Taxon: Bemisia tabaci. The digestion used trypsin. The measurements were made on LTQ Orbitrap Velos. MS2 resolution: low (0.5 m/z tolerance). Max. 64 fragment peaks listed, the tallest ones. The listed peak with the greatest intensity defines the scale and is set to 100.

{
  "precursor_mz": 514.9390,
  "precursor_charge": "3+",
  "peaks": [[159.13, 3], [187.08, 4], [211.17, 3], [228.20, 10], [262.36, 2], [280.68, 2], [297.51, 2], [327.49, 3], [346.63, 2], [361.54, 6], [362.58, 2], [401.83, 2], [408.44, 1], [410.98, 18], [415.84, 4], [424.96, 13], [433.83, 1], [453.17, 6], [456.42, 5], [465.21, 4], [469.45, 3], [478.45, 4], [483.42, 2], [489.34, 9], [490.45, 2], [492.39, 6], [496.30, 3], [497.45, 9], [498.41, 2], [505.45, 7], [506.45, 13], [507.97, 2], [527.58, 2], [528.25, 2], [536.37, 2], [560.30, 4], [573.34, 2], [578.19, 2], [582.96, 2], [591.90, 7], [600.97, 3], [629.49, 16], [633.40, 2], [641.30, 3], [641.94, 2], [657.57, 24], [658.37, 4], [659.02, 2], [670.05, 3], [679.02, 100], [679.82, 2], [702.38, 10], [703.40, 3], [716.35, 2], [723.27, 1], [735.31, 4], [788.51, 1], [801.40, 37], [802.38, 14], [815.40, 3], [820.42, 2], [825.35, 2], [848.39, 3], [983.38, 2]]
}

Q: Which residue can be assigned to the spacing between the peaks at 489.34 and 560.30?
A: The spacing of 70.96 matches alanine (A), whose residue mass is 71.04.

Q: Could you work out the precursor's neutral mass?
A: The calculation (m/z − 1.00728) × 3 returns 1541.795 Da.

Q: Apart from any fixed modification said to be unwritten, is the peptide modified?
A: No.

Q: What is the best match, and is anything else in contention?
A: SVVGPHATAYAQVSR (high, 99%)

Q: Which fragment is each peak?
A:
  262.36 y2
  489.34 y4
  560.30 y5
  600.97 y11++
  629.49 y12++
  679.02 y13++
  187.08 b2
  820.42 b9
  410.98 b9++
  492.39 b10++
  641.30 b13++
  159.13 a2
  490.45 y4 M+1

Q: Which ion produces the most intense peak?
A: Assignment for m/z 679.02: y13++, i.e. the last 13 residues (VGPHATAYAQVSR), charge 2+.